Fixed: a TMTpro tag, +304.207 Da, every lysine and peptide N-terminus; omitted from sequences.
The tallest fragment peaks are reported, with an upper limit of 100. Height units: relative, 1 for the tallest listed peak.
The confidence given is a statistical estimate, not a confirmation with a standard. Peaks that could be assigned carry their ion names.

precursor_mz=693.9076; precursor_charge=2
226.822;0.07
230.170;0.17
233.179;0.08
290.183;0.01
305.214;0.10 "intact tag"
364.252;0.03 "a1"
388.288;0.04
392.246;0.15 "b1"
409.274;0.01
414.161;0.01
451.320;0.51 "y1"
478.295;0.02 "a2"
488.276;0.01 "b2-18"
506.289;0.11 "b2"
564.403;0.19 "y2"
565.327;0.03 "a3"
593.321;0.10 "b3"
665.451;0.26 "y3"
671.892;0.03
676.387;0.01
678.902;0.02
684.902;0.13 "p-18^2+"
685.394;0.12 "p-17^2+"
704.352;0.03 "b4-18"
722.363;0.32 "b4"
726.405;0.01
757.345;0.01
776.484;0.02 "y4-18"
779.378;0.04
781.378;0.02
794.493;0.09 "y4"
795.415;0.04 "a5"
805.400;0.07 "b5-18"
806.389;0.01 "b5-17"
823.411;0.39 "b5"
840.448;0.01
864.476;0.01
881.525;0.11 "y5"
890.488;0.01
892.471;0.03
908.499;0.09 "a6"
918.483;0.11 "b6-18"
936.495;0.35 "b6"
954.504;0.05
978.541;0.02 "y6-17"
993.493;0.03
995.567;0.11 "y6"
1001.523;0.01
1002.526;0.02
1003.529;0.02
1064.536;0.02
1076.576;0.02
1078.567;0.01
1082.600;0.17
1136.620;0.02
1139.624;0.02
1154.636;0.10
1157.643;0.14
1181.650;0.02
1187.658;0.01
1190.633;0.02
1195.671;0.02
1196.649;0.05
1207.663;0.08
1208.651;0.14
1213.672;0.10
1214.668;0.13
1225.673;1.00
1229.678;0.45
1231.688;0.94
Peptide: SNSETIK - 99%
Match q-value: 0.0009
Order not shown by the fragments: none

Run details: Proteins were cut into peptides with trypsin. The experiment used Orbitrap Fusion Lumos as its mass spectrometer.